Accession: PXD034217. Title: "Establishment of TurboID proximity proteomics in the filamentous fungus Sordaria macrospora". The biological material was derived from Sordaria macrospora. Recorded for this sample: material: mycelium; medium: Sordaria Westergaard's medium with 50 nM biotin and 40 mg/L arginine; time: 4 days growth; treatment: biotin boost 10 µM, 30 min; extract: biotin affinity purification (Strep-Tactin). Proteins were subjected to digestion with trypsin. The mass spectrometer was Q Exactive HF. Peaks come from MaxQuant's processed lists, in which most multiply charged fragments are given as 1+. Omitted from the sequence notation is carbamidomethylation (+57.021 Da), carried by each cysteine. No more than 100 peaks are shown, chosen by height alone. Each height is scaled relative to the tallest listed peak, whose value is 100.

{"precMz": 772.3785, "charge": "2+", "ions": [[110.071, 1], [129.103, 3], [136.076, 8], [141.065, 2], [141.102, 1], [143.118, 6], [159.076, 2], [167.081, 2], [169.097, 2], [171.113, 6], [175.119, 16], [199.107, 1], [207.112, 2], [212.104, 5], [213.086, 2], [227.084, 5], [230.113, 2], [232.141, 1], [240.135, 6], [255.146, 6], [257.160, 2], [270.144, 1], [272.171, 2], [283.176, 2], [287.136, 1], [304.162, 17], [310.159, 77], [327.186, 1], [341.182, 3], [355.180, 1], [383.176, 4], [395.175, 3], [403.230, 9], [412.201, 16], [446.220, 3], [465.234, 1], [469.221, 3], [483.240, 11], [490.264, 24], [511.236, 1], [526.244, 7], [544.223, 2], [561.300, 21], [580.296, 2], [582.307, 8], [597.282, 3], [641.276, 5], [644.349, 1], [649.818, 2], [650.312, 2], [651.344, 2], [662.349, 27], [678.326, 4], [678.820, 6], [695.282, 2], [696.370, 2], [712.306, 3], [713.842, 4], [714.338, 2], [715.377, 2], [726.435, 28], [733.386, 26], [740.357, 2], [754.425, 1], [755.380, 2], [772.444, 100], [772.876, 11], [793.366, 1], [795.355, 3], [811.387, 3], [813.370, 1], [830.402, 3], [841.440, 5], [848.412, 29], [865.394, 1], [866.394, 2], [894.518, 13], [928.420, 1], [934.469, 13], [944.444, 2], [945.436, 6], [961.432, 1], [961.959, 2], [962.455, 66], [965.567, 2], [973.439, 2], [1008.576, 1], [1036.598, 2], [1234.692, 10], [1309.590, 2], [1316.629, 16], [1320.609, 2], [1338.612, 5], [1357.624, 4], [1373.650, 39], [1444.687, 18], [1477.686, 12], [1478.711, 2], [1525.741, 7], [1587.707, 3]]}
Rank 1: VAGK[Biotin]NDATASVER [high, 90%]
Mass error: -2.3 ppm
Explained intensity: 50%
Bonds covered: 12 of 12
Source protein: Thiazole biosynthetic enzyme (SMACR_06409, A0A8S8ZIK3)
Organism: Sordaria macrospora
Observed mass: 1542.742 Da
Residues the ladder does not order: none
Explained peaks: 175.119 y1; 304.162 y2; 403.230 y3; 490.264 y4; 561.300 y5; 662.349 y6; 733.386 y7; 848.412 y8; 962.455 y9; 1316.629 y10; 1373.650 y11; 1444.687 y12; 171.113 b2; 582.307 b4; 287.136 y2-NH3; 715.377 y7-H2O; 830.402 y8-H2O; 944.444 y9-H2O; 945.436 y9-NH3; 649.818 y10-H2O++; 678.326 y11-H2O++; 678.820 y11-NH3++; 713.842 y12-H2O++; 793.366 b6-H2O; 865.394 b7-NH3; 143.118 a2; 141.065 internal AS-H2O; 159.076 internal AS; 412.201 internal GK[Biotin]; 469.221 internal K[Biotin]N; 483.240 internal AGK[Biotin]; 526.244 internal GK[Biotin]N; 597.282 internal AGK[Biotin]N; 641.276 internal GK[Biotin]ND; 714.338 y12-H2O++ iso1